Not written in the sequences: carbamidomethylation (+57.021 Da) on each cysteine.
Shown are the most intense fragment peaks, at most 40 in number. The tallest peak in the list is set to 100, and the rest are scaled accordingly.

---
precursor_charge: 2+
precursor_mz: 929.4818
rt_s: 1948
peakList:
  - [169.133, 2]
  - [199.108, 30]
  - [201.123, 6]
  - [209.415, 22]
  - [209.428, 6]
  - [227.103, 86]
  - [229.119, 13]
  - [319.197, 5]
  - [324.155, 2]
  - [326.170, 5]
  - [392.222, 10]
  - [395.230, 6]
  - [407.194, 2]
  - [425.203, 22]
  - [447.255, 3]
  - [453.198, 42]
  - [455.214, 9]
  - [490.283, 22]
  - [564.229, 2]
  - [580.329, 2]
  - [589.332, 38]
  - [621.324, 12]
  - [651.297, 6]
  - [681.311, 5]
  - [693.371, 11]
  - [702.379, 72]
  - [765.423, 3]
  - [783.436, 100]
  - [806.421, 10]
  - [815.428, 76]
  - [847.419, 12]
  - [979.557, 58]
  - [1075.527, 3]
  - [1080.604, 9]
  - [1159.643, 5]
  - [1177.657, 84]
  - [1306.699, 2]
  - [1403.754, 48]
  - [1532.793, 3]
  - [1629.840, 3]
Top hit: VEPEPEPTPVPPAAQATK [0.99]
PTMs: none
Chemical formula: C83H132N20O28
Calculated mass: 1856.9520 Da
Bond coverage: 11 of 17
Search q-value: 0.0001
Taxon: Synechocystis sp.
Measured neutral mass: 1856.949 Da
Fragment ions:
783.436  y8
227.103  int. EP
1177.657  y12
815.428  y16++
702.379  y14++
979.557  y10
1403.754  y14
453.198  int. EPEP
589.332  y6
199.108  int. PT
490.283  y10++
425.203  int. PEPT
229.119  b2
621.324  int. PEPTPV
693.371  y14-H2O++
806.421  y16-H2O++
455.214  b4
1080.604  y11
395.230  int. PTPV
201.123  a2
651.297  int. PEPEPT
319.197  y3
1159.643  y12-H2O
681.311  b6
326.170  b3
447.255  y4
1075.527  b10
765.423  y8-H2O
1629.840  y16
1532.793  y15
324.155  int. PEP
580.329  y12-H2O++
1306.699  y13

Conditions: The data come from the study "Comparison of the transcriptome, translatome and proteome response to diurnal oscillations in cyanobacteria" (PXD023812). Species: Synechocystis sp. PCC 6803 substr. GT-I. Sample conditions: strain: PCC 6803 substrain GT-I; material: cells; medium: BG-11; setting: turbidostat photobioreactor, artificial day-night light regime, 7% CO2. Proteolytic enzyme: trypsin. How were the spectra acquired? On Q Exactive HF, using HCD.